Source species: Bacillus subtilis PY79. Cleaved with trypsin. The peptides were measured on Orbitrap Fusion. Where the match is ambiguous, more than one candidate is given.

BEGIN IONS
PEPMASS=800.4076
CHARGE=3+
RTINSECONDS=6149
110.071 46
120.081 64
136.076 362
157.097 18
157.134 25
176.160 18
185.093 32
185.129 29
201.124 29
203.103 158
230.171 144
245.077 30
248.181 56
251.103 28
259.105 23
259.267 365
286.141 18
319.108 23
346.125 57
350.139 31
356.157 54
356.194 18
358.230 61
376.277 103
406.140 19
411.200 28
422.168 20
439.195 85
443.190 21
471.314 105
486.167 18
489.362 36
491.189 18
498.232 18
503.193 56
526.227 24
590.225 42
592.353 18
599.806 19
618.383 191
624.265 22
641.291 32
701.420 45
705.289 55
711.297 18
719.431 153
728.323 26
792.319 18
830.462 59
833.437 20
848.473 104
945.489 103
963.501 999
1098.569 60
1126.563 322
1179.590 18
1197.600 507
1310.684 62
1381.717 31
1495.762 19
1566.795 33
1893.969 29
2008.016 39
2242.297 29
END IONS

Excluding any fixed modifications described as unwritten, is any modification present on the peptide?
Yes, this peptide has a TMT 6/10/11-plex tag on the N-terminus and oxidation on M18.

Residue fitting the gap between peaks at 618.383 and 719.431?
The difference is 101.048, which corresponds to threonine (T), residue mass 101.048.

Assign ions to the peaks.
203.103 = y2+ | 350.139 = y3+ | 705.289 = y7+ | 792.319 = y8+ | 358.230 = b1+ | 471.314 = b2+ | 618.383 = b3+ | 719.431 = b4+ | 848.473 = b5+ | 963.501 = b6+ | 1126.563 = b7+ | 1197.600 = b8+ | 1310.684 = b9+ | 1381.717 = b10+ | 185.093 = y2-H2O+ | 286.141 = y3-CH4SO+ | 503.193 = y5-H2O+ | 590.225 = y6-H2O+ | 641.291 = y7-CH4SO+ | 728.323 = y8-CH4SO+ | 701.420 = b4-H2O+ | 830.462 = b5-H2O+ | 945.489 = b6-H2O+ | 1179.590 = b8-H2O+ | 1098.569 = a7+ | 157.134 = internal AL-CO | 185.129 = internal AL | 201.124 = internal IS | 245.077 = internal ED | 259.105 = internal SGN | 319.108 = internal GNM(ox) | 346.125 = internal TED | 356.157 = internal PSGN | 406.140 = internal SGNM(ox) | 120.081 = imm. F | 136.076 = imm. Y | 230.171 = cleaved tag

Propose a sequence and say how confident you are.
(tmt)-QLFTEDYALALISPSGNM(ox)PS (prob. 0.99)

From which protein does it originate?
Uncharacterized zinc protease YmxG (ymxG, Q04805), residues 390 to 409.

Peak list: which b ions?
b1, b2, b3, b4, b5, b6, b7, b8, b9 and b10.

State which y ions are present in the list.
y2, y3, y7 and y8.